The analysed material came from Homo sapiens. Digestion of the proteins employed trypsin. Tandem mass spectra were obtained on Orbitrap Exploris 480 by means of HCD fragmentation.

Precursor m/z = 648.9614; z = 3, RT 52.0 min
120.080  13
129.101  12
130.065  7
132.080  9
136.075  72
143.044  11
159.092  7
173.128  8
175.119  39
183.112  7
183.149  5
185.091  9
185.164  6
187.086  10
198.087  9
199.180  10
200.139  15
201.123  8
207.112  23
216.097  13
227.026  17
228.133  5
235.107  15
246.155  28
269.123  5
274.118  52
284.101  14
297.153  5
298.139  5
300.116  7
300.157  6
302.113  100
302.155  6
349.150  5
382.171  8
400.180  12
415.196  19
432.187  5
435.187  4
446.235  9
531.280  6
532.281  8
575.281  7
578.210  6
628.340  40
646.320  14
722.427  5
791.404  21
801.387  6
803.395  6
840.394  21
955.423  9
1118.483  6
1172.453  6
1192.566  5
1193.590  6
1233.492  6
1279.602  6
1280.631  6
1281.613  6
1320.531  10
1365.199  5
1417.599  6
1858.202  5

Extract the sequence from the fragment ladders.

The 3+ precursor ion, m/z 648.9614, has neutral mass 1943.862 Da.

Reading from the C-terminal end, the y series starts at water plus a proton (19.018):
y1 175.119: +156.101 = R
y2 246.155: +71.036 = A
y4 446.235: +200.080 = possibly A + E
y5 575.281: +129.046 = E
y6 646.320: +71.039 = A
y7 840.394: +194.074 = H(+57.02)
y8 955.423: +115.029 = D
y9 1118.483: +163.060 = Y
y10 1233.492: +115.009 = D
y11 1320.531: +87.039 = S
y12 1417.599: +97.068 = P
Last y -> MH+ (whole peptide): 527.27 = a gap that this step does not resolve

For the b series, read from the N-terminus and start from a proton (1.007):
b2 302.113: +301.106 = possibly D + W
b3 415.196: +113.083 = L/I

The complement of y 1417.599 lies 113.08 from b 415.196: L/I

What the steps support is <gap 301.106>LLPSDYDH[+57.0215]AE<gap 200.080>AR; they leave the rest open. Leu and Ile weigh the same, so both are written L.

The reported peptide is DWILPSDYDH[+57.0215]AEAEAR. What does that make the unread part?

- DW: calculated 301.106, observed 301.106
- AE: calculated 200.080, observed 200.080
Total: 1943.865 Da calculated, 1943.862 Da from the precursor.

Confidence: highly likely, 90%
Labelled peaks: Imm-Y = 136.08, Imm-W = 159.09, y1 = 175.12, internal-PS = 185.09, y2 = 246.16, a2 = 274.12, b2-H2O = 284.10, internal-PSD = 300.12, b2 = 302.11, b3 = 415.20, y4 = 446.24, y5 = 575.28, internal-PSDYD = 578.21, y6 = 646.32, y7 = 840.39, y8 = 955.42, y9 = 1118.48, y10 = 1233.49, y11 = 1320.53, y12 = 1417.60